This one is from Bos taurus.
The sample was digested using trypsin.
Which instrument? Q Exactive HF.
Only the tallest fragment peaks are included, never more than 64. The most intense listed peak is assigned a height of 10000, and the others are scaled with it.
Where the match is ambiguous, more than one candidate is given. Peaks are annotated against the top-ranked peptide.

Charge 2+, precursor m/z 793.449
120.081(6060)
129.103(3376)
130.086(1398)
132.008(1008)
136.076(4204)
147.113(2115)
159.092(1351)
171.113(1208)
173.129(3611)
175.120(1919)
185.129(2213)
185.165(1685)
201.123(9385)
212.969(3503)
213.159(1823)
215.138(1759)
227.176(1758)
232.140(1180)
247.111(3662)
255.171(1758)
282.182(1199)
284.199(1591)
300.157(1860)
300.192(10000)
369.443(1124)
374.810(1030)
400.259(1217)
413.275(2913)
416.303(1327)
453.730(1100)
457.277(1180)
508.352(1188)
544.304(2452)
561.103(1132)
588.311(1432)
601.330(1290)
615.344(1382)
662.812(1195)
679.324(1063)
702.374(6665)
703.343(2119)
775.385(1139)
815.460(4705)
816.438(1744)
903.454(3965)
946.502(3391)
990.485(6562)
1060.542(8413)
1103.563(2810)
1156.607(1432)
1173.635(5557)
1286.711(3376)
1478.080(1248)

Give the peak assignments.
147.113 y_1, 400.259 y_4, 457.277 y_5, 544.304 y_6, 615.344 y_7, 702.374 y_8, 815.460 y_9, 946.502 y_10, 1060.542 y_11, 1173.635 y_12, 1286.711 y_13, 201.123 b_2, 300.192 b_3, 413.275 b_4, 129.103 y_1-H2O, 130.086 y_1-NH3, 1156.607 y_12-NH3, 282.182 b_3-H2O, 508.352 b_5-H2O, 173.129 a_2, 185.165 internal LV-CO, 213.159 internal LV, 227.176 internal IL

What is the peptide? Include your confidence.
- SLVILNMISASGGPVK - 0.99

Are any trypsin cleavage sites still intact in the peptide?
There are none.

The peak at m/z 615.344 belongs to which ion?
Peak m/z 615.344 -> y_7: the last 7 residues (ASGGPVK), charge 1+.

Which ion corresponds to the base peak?
Peak at m/z 300.192, assigned b_3: the first 3 residues (SLV), charge 1+.